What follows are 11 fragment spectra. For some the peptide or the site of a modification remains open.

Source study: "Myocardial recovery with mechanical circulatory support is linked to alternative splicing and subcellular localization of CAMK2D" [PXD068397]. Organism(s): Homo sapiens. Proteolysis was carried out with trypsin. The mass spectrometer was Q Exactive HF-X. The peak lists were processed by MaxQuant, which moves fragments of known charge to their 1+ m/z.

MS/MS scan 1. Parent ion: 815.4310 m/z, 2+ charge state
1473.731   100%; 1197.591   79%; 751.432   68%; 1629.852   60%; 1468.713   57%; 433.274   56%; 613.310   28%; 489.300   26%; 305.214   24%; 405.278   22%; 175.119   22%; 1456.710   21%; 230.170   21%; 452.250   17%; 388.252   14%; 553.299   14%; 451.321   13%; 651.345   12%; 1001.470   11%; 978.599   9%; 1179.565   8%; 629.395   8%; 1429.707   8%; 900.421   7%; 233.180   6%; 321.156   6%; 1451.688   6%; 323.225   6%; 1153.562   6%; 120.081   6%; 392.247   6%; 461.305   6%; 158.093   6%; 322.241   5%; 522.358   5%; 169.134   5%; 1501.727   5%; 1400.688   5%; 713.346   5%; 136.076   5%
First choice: [TMTpro]-QPVTGTEGAFYR (0.90)
Modified residues: a TMTpro tag on the N-terminus | Mass error: -0.5 ppm | From protein: LIM and cysteine-rich domains protein 1 (LMCD1, Q9NZU5) | Species: Homo sapiens | Neutral mass: 1628.847 Da
Fragment assignments: {"y1": 175.119, "y5": 613.310, "y8": 900.421, "y9": 1001.470, "y11": 1197.591, "b1": 433.274, "b3": 629.395, "y1-NH3": 158.093, "y2-NH3": 321.156, "a1": 405.278, "prec": 1629.852, "imm. F": 120.081, "imm. Y": 136.076, "cleaved tag": 305.214}

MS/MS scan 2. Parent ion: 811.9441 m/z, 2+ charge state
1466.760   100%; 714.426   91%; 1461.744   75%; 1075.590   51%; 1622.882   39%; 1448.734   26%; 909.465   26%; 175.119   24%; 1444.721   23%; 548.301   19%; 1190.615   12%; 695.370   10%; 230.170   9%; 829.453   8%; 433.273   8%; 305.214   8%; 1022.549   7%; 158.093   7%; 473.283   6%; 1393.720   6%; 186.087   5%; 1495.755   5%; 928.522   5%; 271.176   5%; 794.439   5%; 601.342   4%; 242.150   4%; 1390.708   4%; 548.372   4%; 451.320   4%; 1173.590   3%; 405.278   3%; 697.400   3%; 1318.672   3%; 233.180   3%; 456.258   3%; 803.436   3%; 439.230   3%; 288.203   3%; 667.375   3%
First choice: [TMTpro]-QDFVDLQGQLR (0.99)
Modified residues: a TMTpro tag on the N-terminus | Mass error: -0.7 ppm | From protein: Carnitine O-acetyltransferase (CRAT, P43155) | Species: Homo sapiens | Neutral mass: 1621.874 Da
Fragment assignments: {"y1": 175.119, "y2": 288.203, "y4": 473.283, "y5": 601.342, "y6": 714.426, "y7": 829.453, "y8": 928.522, "y9": 1075.590, "y10": 1190.615, "b1": 433.273, "b2": 548.301, "b3": 695.370, "b4": 794.439, "b5": 909.465, "b6": 1022.549, "y1-NH3": 158.093, "y2-NH3": 271.176, "y4-NH3": 456.258, "y6-NH3": 697.400, "y10-NH3": 1173.590, "b9-NH3": 1318.672, "a1": 405.278, "a3": 667.375, "prec-NH3^2": 803.436, "prec": 1622.882, "internal-QG": 186.087, "internal-LQ": 242.150, "cleaved tag": 305.214}

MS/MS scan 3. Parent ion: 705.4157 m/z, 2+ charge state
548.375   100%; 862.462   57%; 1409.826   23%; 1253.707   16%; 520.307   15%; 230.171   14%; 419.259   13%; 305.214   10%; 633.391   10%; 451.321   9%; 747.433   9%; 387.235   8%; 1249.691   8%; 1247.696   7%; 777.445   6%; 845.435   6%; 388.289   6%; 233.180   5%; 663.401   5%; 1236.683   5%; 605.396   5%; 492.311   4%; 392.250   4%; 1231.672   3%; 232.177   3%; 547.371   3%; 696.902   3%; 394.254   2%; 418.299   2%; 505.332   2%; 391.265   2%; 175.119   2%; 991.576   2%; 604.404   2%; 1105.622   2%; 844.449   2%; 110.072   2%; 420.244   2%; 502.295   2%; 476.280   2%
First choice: [TMTpro]-NTINDPK[TMTpro] (0.99)
Modified residues: a TMTpro tag on the N-terminus and a TMTpro tag on K7 | Mass error: -0.2 ppm | From protein: KN motif and ankyrin repeat domain-containing protein 1 (KANK1, Q14678) | Species: Homo sapiens | Neutral mass: 1408.817 Da
Fragment assignments: {"y1": 451.321, "y2": 548.375, "y3": 663.401, "y4": 777.445, "y6": 991.576, "b1": 419.259, "b2": 520.307, "b3": 633.391, "b4": 747.433, "b5": 862.462, "b2-H2O": 502.295, "b5-H2O": 844.449, "b5-NH3": 845.435, "a1": 391.265, "a2": 492.311, "a3": 605.396, "prec-NH3^2": 696.902, "prec": 1409.826, "cleaved tag": 305.214}

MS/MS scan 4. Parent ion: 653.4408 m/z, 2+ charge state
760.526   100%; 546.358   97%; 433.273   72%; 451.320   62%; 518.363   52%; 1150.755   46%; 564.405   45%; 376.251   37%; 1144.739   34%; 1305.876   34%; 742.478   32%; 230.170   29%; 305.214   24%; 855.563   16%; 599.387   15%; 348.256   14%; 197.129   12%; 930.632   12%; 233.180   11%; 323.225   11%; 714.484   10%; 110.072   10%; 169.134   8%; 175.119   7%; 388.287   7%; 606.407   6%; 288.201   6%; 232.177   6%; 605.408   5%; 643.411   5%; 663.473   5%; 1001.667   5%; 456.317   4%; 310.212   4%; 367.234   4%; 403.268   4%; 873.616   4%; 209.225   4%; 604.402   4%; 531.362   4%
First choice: [TMTpro]-AGLPVIK[TMTpro] (0.99)
Modified residues: a TMTpro tag on the N-terminus and a TMTpro tag on K7 | Mass error: -0.5 ppm | From protein: Cardiomyopathy-associated protein 5 (CMYA5, Q8N3K9) | Species: Homo sapiens | Neutral mass: 1304.867 Da
Fragment assignments: {"y1": 451.320, "y2": 564.405, "y3": 663.473, "y4": 760.526, "y5": 873.616, "y6": 930.632, "b1": 376.251, "b2": 433.273, "b3": 546.358, "b4": 643.411, "b5": 742.478, "b6": 855.563, "a1": 348.256, "a3": 518.363, "a5": 714.484, "prec": 1305.876, "internal-PV-CO": 169.134, "internal-PV": 197.129, "internal-LPV": 310.212, "internal-GLPV": 367.234, "cleaved tag": 305.214}

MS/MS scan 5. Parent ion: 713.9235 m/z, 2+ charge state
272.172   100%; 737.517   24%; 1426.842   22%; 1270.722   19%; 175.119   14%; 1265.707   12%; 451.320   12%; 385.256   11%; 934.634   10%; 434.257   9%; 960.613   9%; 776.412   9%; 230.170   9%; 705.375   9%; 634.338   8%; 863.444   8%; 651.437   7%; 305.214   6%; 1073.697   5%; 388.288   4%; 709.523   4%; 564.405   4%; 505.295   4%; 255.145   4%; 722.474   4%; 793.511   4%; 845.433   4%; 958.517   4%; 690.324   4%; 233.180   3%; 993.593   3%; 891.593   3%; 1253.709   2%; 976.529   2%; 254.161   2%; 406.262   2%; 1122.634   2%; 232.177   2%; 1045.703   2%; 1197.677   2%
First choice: [TMTpro]-EAEAASIK[TMTpro] (0.99)
Modified residues: a TMTpro tag on the N-terminus and a TMTpro tag on K8 | Mass error: +0.0 ppm | From protein: Vinculin (VCL, P18206) | Species: Homo sapiens | Neutral mass: 1425.832 Da
Fragment assignments: {"y1": 451.320, "y2": 564.405, "y3": 651.437, "y4": 722.474, "y5": 793.511, "y7": 993.593, "b1": 434.257, "b2": 505.295, "b3": 634.338, "b4": 705.375, "b5": 776.412, "b6": 863.444, "b7": 976.529, "b6-H2O": 845.433, "b7-H2O": 958.517, "a1": 406.262, "prec": 1426.842, "cleaved tag": 305.214}

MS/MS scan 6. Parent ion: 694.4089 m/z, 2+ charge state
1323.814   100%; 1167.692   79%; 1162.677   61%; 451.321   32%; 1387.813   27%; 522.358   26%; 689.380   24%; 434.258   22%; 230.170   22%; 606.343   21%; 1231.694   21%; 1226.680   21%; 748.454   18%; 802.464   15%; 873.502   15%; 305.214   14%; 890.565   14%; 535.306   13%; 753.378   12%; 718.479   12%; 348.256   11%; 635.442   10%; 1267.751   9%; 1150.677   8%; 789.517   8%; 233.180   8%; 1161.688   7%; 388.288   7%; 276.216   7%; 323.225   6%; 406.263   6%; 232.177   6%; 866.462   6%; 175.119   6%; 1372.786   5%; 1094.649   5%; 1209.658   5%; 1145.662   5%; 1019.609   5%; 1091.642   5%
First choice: [TMTpro]-ETAM[Oxidation]IAK[TMTpro] (0.99)
Modified residues: a TMTpro tag on the N-terminus, oxidation on M4 and a TMTpro tag on K7 | Mass error: -0.4 ppm | From protein: Striatin (STRN, O43815) | Species: Homo sapiens | Neutral mass: 1386.803 Da
Fragment assignments: {"y1": 451.321, "y2": 522.358, "y3": 635.442, "b1": 434.258, "b2": 535.306, "b3": 606.343, "b4": 753.378, "b5": 866.462, "y4-CH4SO": 718.479, "y5-CH4SO": 789.517, "y6-CH4SO": 890.565, "b4-CH4SO": 689.380, "b5-CH4SO": 802.464, "b6-CH4SO": 873.502, "a1": 406.263, "prec": 1387.813, "cleaved tag": 305.214}

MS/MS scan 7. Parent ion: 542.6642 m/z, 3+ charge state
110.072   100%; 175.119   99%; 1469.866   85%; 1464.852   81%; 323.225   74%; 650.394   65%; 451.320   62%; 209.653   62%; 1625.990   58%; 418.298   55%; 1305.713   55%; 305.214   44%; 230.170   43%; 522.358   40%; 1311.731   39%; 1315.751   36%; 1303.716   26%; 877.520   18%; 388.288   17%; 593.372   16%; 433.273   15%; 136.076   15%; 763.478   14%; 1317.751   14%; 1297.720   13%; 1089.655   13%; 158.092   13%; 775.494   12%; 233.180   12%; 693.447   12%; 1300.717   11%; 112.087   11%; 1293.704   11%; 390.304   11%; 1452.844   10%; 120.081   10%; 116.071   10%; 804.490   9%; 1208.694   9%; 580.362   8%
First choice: [TMTpro]-ILGQK[TMTpro]STDR (0.90)
Modified residues: a TMTpro tag on the N-terminus and a TMTpro tag on K5 | Mass error: -3.1 ppm | From protein: Dihydrolipoyl dehydrogenase, mitochondrial (DLD, P09622) | Species: Homo sapiens | Neutral mass: 1624.971 Da
Fragment assignments: {"y1": 175.119, "y8": 1208.694, "b1": 418.298, "y1-NH3": 158.092, "a1": 390.304, "prec": 1625.990, "imm. R-NH3": 112.087, "cleaved tag": 305.214}

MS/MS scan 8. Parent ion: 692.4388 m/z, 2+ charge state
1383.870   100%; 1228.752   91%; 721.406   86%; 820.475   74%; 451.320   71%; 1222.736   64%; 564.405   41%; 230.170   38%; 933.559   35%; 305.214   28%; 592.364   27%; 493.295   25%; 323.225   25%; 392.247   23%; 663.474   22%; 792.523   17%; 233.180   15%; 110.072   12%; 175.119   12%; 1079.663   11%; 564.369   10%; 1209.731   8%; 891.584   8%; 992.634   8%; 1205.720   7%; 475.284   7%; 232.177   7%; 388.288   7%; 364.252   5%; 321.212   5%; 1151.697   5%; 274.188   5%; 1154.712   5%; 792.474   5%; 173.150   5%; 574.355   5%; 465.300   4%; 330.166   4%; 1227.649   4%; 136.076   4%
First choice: [TMTpro]-STVEVIK[TMTpro] (0.50); else [TMTpro]-STVEVLK[TMTpro] (0.50)
Neutral mass: 1382.863 Da
Fragment assignments for the first candidate: {"y1": 451.320, "y2": 564.405, "y3": 663.474, "y4": 792.523, "y5": 891.584, "y6": 992.634, "b1": 392.247, "b2": 493.295, "b3": 592.364, "b4": 721.406, "b5": 820.475, "b6": 933.559, "b2-H2O": 475.284, "b3-H2O": 574.355, "a1": 364.252, "a2": 465.300, "a3": 564.369, "prec": 1383.870, "internal-TVE": 330.166, "cleaved tag": 305.214}

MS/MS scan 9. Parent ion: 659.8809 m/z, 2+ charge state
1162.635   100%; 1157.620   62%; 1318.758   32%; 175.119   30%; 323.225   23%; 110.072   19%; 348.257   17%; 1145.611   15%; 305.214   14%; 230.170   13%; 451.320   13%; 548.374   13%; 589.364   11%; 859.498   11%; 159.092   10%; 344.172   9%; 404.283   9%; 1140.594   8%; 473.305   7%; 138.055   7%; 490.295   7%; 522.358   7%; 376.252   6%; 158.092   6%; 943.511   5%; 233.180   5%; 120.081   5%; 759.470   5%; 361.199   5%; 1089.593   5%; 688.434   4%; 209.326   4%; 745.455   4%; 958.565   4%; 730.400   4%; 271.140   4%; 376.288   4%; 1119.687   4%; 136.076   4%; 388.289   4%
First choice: [TMTpro]-ANVVGNVWR (0.99)
Modified residues: a TMTpro tag on the N-terminus | Mass error: -0.4 ppm | From protein: Mannosyl-oligosaccharide glucosidase (MOGS, Q13724) | Species: Homo sapiens | Neutral mass: 1317.747 Da
Fragment assignments: {"y1": 175.119, "y2": 361.199, "y6": 730.400, "y8": 943.511, "b1": 376.252, "b2": 490.295, "b3": 589.364, "b4": 688.434, "b5": 745.455, "b6": 859.498, "b7": 958.565, "y1-NH3": 158.092, "y2-NH3": 344.172, "a1": 348.257, "prec": 1318.758, "internal-VGN": 271.140, "imm. W": 159.092, "cleaved tag": 305.214}

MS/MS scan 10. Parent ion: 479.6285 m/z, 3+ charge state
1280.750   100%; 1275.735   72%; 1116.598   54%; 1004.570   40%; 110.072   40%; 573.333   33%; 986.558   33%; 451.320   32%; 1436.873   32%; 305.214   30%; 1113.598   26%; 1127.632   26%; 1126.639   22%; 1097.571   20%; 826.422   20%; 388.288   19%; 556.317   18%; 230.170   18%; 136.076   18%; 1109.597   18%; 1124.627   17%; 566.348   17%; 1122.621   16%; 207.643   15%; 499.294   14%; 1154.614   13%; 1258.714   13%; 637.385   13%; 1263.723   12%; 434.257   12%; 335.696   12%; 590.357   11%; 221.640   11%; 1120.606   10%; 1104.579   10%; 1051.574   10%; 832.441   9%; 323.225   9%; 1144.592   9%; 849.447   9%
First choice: [TMTpro]-ERPLADK[TMTpro] (0.98)
Modified residues: a TMTpro tag on the N-terminus and a TMTpro tag on K7 | Mass error: -0.5 ppm | From protein: Transport and Golgi organization protein 1 homolog (MIA3, Q5JRA6) | Species: Homo sapiens | Neutral mass: 1435.864 Da
Fragment assignments: {"y1": 451.320, "y2": 566.348, "y3": 637.385, "b1": 434.257, "b2": 590.357, "b6": 986.558, "b2-NH3": 573.333, "b3-NH3^2": 335.696, "prec": 1436.873, "cleaved tag": 305.214}

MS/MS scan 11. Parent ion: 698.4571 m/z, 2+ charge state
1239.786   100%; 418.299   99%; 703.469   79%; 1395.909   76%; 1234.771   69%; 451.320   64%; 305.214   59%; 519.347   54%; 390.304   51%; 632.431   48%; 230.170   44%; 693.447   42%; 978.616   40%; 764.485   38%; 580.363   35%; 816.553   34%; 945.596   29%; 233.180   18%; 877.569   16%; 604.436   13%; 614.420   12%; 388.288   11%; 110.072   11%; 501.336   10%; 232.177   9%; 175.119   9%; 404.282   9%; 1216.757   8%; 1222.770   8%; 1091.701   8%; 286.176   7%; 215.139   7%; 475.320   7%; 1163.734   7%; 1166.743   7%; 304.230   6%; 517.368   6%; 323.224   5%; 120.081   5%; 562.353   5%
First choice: [TMTpro]-ITIALEK[TMTpro] (0.65); else [TMTpro]-LTALLEK[TMTpro] (0.05)
Neutral mass: 1394.900 Da
Fragment assignments for the first candidate: {"y1": 451.320, "y2": 580.363, "y3": 693.447, "y4": 764.485, "y5": 877.569, "y6": 978.616, "b1": 418.299, "b2": 519.347, "b3": 632.431, "b4": 703.469, "b5": 816.553, "b6": 945.596, "y2-H2O": 562.353, "b2-H2O": 501.336, "b3-H2O": 614.420, "a1": 390.304, "a3": 604.436, "prec": 1395.909, "internal-TI": 215.139, "internal-TIA": 286.176, "cleaved tag": 305.214}